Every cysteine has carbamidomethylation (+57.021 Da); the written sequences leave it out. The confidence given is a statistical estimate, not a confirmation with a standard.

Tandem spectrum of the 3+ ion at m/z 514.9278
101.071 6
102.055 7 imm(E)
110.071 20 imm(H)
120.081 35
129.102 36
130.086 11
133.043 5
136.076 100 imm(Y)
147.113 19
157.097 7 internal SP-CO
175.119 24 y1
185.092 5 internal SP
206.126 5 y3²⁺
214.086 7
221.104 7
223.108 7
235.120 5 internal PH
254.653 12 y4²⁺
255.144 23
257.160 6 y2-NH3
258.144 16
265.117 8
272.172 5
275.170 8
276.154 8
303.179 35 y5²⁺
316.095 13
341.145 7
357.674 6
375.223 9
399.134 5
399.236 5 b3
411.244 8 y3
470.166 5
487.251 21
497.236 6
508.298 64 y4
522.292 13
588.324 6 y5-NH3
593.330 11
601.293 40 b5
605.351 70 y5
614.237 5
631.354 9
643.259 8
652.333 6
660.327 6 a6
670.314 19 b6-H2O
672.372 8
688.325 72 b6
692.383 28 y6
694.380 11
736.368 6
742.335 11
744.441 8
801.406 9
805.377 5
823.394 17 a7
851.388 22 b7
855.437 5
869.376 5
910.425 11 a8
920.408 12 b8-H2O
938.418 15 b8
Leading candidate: RLESDSYSPPHVR, 99%
Formula: C66H103N21O22
Calculated monoisotopic mass: 1541.7587 Da
Matched intensity: 61%
Backbone bonds with an ion: 8 of 12
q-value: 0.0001
Measured neutral mass: 1541.762 Da

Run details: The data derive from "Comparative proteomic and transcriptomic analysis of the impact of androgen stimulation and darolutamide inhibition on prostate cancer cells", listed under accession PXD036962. Species sampled: Homo sapiens. The sample: strain: VCaP; material: prostate cancer cell line. The enzyme used for digestion was trypsin. The instrument in this experiment was Q Exactive Plus; ions were fragmented by HCD.